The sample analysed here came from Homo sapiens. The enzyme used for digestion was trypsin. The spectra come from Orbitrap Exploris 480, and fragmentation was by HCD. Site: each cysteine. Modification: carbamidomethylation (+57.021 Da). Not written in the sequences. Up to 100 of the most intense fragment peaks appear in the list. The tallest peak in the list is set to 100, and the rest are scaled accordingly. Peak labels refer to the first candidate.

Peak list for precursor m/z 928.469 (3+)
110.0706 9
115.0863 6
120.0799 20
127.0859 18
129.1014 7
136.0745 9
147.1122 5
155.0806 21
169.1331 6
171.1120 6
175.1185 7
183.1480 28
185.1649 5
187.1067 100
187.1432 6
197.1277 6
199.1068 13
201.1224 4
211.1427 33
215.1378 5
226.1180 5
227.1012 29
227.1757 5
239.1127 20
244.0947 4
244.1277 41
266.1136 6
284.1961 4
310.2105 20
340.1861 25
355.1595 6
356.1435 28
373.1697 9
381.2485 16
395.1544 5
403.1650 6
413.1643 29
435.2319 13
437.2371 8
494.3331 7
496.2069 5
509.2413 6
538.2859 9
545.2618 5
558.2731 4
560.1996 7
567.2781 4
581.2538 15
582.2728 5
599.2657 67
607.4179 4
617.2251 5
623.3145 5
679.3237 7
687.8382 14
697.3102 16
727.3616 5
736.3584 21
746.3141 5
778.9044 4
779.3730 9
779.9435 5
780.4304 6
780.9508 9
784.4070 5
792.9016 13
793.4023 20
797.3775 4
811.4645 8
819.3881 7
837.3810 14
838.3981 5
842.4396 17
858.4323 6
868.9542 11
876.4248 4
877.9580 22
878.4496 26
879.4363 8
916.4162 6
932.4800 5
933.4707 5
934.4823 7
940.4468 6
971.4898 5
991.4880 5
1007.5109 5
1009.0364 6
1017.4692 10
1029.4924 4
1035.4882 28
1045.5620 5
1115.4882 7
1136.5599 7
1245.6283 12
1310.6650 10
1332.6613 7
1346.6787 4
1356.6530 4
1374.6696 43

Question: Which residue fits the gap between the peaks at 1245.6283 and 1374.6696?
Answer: The spacing of 129.0413 matches glutamate (E), whose residue mass is 129.0426.

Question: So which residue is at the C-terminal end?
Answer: Alanine (A)

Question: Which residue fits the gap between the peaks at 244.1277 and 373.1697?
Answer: The separation is 129.0420, consistent with glutamate (E) at residue mass 129.0426.

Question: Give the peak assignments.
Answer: y2 = 187.1067; y6 = 599.2657; b13 = 1374.6696; y3 = 244.1277; internal PL = 211.1427; internal EP = 227.1012; internal PEEG = 413.1643; b10 = 1035.4882; internal PEE = 356.1435; internal PL-CO = 183.1480; internal PLE = 340.1861; b17^2+ = 877.9580; internal GP = 155.0806; b2 = 239.1127; internal PLV = 310.2105; b15^2+ isotope = 793.4023; internal GP-CO = 127.0859; b16^2+ = 842.4396; internal PLVA = 381.2485; y6-H2O = 581.2538; b8 = 837.3810; b13^2+ = 687.8382; b4 = 435.2319; b15^2+ = 792.9016; internal TP = 199.1068; b12 = 1245.6283; b17-H2O^2+ = 868.9542; b10-H2O = 1017.4692; b13-CH4SO = 1310.6650; y4 = 373.1697; internal PTPLE = 538.2859; immonium H = 110.0706; internal PLEP = 437.2371; internal PLVAL = 494.3331; b6 = 679.3237; y26-H2O^2+ = 1332.6613; b8-H2O = 819.3881; internal PV-CO = 169.1331; internal PV = 197.1277; y9 = 916.4162; b10-H2O^2+ = 509.2413; internal PM(+15.99)GT = 403.1650; internal VA = 171.1120; y4-H2O = 355.1595; y3-H2O = 226.1180; internal LL = 227.1757; b12^2+ = 623.3145; b14-H2O^2+ = 727.3616; b10-CH4SO = 971.4898; internal LVA = 284.1961; a13 = 1346.6787; b13-H2O = 1356.6530; internal PLVALL = 607.4179; y10 = 1029.4924

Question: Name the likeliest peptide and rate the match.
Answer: THPVPM(+15.99)GTPTPLEPLVALLGM(+15.99)PEEGPA (near certain)

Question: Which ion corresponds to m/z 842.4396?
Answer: The signal at m/z 842.4396 corresponds to b16^2+, namely the first 16 residues (THPVPMGTPTPLEPLV), charge 2+.

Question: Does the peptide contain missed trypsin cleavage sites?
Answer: Missed cleavages: none.